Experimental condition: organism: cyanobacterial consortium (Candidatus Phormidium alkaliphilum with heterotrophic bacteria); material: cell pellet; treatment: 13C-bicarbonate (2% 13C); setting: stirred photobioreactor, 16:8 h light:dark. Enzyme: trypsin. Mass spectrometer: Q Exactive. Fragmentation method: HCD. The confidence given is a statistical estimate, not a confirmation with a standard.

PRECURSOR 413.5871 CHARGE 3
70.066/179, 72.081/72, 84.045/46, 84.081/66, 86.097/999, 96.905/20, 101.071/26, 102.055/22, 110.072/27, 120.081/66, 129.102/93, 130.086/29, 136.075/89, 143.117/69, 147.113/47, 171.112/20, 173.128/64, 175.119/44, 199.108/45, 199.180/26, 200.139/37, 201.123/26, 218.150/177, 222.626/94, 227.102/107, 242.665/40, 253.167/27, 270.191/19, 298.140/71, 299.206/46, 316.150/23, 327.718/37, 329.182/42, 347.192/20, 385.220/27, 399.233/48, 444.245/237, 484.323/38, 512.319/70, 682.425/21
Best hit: LRELLGLPEAK (firm, 99%)
Mods: none
Elemental formula: C56H99N15O16
Calculated mass: 1237.7394 Da
Error: +0.0 ppm
Share of listed intensity explained: 81%
Bonds covered: 8 of 10
Order not shown by the fragments: L1-R2, L5-G6
What each peak is:
| m/z | ion |
|---|---|
| 86.097 | Imm-L/I |
| 444.245 | y4 |
| 70.066 | Imm-P |
| 218.150 | y2 |
| 227.102 | PE internal |
| 222.626 | y4 2+ |
| 129.102 | y1-H2O |
| 298.140 | PEA internal |
| 512.319 | b4 |
| 143.117 | LG-CO internal |
| 84.081 | Imm-K-NH3 |
| 399.233 | b3 |
| 147.113 | y1 |
| 84.045 | Imm-E-H2O |
| 199.108 | PE-CO internal |
| 329.182 | y3-H2O |
| 484.323 | a4 |
| 200.139 | y2-H2O |
| 130.086 | y1-NH3 |
| 253.167 | b2-NH3 |
| 201.123 | y2-NH3 |
| 102.055 | Imm-E |
| 682.425 | b6 |
| 347.192 | y3 |
| 171.112 | LG internal |
| 270.191 | b2 |